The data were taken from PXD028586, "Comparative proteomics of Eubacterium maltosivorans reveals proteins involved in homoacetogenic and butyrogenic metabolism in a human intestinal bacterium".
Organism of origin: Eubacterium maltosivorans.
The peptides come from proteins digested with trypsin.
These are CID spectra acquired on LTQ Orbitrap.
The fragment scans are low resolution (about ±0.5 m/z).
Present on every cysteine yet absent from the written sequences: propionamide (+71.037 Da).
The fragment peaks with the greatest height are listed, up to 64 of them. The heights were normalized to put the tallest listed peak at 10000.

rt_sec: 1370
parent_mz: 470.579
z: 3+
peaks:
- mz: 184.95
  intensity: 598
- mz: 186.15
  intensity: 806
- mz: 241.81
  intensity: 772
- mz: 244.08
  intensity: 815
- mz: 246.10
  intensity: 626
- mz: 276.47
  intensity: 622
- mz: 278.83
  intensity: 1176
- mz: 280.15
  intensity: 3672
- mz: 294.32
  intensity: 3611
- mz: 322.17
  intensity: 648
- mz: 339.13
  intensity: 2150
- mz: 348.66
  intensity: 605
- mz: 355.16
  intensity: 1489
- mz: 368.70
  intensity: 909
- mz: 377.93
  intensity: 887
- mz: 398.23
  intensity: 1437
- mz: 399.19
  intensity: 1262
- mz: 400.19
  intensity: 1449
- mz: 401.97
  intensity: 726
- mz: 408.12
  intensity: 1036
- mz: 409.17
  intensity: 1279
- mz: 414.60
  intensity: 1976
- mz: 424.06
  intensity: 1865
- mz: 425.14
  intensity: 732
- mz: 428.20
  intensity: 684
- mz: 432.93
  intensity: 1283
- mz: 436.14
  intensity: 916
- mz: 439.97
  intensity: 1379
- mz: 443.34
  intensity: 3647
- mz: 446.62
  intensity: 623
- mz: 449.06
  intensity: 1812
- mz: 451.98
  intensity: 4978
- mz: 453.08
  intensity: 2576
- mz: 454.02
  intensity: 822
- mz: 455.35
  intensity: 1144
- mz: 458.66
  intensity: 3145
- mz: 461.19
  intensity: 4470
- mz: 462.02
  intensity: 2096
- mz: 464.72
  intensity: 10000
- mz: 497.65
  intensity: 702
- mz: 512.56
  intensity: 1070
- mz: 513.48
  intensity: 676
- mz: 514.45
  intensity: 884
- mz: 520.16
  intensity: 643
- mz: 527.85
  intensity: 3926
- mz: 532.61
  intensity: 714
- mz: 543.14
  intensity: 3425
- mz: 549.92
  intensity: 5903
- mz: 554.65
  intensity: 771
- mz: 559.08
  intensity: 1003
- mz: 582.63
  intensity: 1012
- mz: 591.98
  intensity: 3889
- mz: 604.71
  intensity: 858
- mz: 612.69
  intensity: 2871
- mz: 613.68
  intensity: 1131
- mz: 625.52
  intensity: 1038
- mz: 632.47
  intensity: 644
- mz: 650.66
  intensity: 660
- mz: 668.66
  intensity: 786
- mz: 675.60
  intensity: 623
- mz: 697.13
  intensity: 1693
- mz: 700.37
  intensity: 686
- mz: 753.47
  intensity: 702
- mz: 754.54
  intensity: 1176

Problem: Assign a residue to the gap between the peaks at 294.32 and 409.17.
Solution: The peaks are 114.85 apart, matching aspartate (D) with residue mass 115.03.

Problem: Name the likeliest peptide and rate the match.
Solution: QVGAILQGHPDM[Oxidation]K
Match confidence: 95%

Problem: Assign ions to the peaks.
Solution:
294.32  y2
409.17  y3
322.17  y5++
700.37  y6
414.60  y7++
527.85  y9++
591.98  y11++
559.08  b11++
339.13  b4-NH3
549.92  b11-H2O++
464.72  precursor-H2O+++

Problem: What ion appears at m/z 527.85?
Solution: The ion y9++ accounts for m/z 527.85: the last 9 residues (ILQGHPDMK), charge 2+.

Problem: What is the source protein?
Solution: Transketolase (CPZ25_010845, A0A4P9C8J2), residues 91 to 103.